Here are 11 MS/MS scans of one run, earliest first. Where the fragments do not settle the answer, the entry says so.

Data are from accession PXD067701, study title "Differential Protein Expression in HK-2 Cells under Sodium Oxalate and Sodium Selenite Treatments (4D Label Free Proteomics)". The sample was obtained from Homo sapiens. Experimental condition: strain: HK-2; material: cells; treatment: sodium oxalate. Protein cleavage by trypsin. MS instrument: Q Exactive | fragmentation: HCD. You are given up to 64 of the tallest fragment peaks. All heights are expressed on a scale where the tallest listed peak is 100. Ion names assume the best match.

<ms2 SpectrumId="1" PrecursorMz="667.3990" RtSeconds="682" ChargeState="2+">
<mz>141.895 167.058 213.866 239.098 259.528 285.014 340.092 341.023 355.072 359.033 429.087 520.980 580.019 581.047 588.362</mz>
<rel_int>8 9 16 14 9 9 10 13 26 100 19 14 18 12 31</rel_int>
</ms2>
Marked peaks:
* 588.362 = y5
Suggested sequence: HLGVEPLVRASR (confidence 0.60)

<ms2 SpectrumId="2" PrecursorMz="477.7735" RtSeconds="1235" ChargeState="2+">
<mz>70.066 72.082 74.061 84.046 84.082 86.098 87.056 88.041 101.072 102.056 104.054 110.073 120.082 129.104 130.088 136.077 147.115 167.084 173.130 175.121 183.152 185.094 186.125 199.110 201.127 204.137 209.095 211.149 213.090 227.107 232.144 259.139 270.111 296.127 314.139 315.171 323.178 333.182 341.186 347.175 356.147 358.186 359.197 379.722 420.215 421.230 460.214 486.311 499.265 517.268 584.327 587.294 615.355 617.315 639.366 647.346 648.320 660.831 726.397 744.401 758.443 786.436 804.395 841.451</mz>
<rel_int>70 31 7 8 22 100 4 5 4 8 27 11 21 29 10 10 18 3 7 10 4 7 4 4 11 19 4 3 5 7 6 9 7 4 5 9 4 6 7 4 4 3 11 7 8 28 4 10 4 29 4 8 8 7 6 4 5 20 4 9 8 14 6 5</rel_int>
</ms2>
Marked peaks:
* 175.121 = y1 +R
* 486.311 = y4 +PIT
* 615.355 = y5 +E
* 744.401 = y6 +E
* 841.451 = y7 +P
* 421.230 = y7++
* 211.149 = b2 +LP
* 259.139 = y2-NH3
* 726.397 = y6-H2O
* 183.152 = a2
* 70.066 = imm. P
* 74.061 = imm. T
* 84.046 = imm. E-H2O
* 86.098 = imm. L/I
* 102.056 = imm. E
Suggested sequence: LPEEPITR (confidence 0.85)
Mods: none
Elemental formula: C42H71N11O14
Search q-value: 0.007
Protein's organism: Homo sapiens
Another precursor seems to contribute: ISNRPAFMPSEGK (3+, m/z 478.59): y1 147.115, b2 201.127, y2 204.137, b3 315.171, y3 333.182, y4 420.215, y5 517.268, b6 639.366, b7 786.436

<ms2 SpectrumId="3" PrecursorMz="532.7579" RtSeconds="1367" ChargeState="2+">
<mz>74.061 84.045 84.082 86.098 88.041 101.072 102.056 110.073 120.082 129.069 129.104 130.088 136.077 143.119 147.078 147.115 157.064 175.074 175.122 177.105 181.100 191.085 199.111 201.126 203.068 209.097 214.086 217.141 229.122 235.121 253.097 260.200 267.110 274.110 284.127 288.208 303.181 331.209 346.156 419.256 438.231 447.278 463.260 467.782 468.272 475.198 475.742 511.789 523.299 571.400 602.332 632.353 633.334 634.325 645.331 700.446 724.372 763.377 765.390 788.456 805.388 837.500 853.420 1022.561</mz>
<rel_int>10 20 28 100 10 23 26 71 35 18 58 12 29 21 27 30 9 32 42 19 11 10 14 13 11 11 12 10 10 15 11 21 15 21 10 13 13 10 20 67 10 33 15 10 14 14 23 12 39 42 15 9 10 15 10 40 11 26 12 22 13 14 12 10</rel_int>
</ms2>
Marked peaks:
* 147.115 = y1 +K
* 260.200 = y2 +L
* 634.325 = y5 +ENM
* 763.377 = y6 +E
* 203.068 = b2 +DS
* 129.104 = y1-H2O
* 130.088 = y1-NH3
* 284.127 = b3-H2O
* 88.041 = a1
* 175.074 = a2
* 84.045 = imm. E-H2O
* 84.082 = imm. K-NH3
* 86.098 = imm. L/I
* 102.056 = imm. E
Suggested sequence: DSVEENMLK (confidence 0.80)

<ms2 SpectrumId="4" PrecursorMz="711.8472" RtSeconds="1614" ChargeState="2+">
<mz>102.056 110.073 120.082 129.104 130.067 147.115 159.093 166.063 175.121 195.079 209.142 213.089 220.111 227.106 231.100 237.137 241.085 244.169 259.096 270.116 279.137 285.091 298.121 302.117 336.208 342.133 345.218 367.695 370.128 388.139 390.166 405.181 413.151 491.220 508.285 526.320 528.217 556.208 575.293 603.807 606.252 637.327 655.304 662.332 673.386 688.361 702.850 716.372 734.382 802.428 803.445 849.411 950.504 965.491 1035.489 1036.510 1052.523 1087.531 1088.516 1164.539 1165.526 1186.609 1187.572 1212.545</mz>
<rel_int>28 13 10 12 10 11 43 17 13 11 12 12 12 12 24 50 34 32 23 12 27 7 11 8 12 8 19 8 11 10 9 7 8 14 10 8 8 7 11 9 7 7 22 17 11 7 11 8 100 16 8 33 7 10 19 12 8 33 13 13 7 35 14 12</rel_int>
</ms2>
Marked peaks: none made
Suggested sequence: no confident match

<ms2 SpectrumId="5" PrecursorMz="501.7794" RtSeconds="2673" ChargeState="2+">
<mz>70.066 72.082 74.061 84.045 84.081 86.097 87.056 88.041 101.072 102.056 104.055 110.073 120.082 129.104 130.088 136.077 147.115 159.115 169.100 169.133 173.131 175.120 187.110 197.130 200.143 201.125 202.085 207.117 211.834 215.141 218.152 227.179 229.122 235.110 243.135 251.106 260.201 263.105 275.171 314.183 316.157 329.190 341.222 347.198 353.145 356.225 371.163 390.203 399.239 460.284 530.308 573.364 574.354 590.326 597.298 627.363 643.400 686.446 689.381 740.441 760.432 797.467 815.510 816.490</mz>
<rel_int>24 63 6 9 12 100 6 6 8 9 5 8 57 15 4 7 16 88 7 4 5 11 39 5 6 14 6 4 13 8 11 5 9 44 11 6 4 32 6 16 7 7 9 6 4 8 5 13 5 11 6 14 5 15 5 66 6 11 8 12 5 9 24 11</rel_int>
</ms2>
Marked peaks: none made
Suggested sequence: unassigned

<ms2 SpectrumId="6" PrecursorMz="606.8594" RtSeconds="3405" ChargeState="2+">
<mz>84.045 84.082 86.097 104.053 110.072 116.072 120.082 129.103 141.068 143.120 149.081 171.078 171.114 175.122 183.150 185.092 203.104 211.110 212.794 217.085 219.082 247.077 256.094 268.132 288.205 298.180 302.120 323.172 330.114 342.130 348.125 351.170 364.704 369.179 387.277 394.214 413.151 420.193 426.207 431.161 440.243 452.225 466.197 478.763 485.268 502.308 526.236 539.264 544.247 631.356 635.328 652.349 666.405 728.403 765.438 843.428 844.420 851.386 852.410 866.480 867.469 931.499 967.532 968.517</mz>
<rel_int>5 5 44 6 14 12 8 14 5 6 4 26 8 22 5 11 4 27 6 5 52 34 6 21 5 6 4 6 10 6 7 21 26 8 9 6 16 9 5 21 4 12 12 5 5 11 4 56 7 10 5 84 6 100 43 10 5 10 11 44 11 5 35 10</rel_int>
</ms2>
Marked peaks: none made
Suggested sequence: no peptide assigned

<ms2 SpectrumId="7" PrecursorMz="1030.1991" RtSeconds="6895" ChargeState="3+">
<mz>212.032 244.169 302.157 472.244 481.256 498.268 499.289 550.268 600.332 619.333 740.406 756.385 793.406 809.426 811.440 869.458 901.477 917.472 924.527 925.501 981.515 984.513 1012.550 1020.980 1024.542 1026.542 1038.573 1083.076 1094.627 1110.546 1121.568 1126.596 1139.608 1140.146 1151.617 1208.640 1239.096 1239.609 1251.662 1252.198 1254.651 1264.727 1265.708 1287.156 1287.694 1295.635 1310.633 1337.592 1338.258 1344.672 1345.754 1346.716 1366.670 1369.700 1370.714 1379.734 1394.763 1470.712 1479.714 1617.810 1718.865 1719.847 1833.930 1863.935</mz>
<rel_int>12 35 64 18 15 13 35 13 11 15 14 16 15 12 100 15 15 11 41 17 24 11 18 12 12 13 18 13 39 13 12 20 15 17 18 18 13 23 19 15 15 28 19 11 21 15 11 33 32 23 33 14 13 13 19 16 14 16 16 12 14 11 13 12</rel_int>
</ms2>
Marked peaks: none made
Suggested sequence: none found

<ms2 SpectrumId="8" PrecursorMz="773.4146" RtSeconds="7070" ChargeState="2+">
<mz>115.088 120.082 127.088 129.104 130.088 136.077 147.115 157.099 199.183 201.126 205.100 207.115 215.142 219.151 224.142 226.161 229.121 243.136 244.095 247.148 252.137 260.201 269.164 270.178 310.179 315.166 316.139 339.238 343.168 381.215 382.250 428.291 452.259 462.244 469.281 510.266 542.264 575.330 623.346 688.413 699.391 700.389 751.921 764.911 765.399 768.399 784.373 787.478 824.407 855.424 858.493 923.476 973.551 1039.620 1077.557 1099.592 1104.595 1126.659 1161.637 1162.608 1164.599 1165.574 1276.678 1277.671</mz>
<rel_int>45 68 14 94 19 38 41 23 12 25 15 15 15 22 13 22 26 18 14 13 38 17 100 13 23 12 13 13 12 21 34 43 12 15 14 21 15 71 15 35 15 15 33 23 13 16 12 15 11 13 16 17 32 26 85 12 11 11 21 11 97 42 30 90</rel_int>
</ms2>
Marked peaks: none made
Suggested sequence: unidentified

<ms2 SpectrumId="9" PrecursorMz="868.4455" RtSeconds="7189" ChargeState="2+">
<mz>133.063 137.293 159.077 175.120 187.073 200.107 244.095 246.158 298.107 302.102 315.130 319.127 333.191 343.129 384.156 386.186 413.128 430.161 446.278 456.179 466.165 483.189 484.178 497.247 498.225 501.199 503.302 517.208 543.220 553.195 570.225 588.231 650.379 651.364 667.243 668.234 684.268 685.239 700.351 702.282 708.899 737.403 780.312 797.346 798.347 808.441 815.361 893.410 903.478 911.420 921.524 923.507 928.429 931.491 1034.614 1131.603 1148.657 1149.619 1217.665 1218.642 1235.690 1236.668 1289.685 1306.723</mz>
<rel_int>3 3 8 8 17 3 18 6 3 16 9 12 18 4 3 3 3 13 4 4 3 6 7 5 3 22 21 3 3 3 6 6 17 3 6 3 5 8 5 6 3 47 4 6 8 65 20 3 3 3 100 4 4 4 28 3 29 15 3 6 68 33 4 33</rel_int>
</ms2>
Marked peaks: none made
Suggested sequence: not identified

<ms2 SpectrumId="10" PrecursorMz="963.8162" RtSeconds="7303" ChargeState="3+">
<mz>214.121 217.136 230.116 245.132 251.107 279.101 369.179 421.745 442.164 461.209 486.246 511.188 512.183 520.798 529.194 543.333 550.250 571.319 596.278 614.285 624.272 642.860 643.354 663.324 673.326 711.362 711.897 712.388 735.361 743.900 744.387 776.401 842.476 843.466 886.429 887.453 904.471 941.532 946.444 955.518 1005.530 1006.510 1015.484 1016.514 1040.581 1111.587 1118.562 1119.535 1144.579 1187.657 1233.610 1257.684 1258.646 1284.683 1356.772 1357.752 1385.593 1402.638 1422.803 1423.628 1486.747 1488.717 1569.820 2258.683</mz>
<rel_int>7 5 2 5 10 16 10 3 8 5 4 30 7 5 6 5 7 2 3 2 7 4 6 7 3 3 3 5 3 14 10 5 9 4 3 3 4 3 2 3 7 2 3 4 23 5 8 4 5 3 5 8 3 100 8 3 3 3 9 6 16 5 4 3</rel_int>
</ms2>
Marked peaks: none made
Suggested sequence: unidentified

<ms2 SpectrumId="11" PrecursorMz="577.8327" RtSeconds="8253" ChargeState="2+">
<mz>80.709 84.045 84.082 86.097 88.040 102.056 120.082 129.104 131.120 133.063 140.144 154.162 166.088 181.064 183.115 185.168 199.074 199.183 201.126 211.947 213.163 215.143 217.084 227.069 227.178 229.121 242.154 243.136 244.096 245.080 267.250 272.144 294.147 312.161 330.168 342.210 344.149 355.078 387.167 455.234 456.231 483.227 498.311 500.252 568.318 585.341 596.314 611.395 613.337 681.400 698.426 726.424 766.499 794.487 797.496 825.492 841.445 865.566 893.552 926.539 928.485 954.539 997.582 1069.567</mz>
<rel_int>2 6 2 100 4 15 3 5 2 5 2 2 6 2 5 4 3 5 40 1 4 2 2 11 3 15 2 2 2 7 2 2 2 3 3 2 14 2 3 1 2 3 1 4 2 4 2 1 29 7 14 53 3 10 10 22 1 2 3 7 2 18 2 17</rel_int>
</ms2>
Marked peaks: none made
Suggested sequence: not identified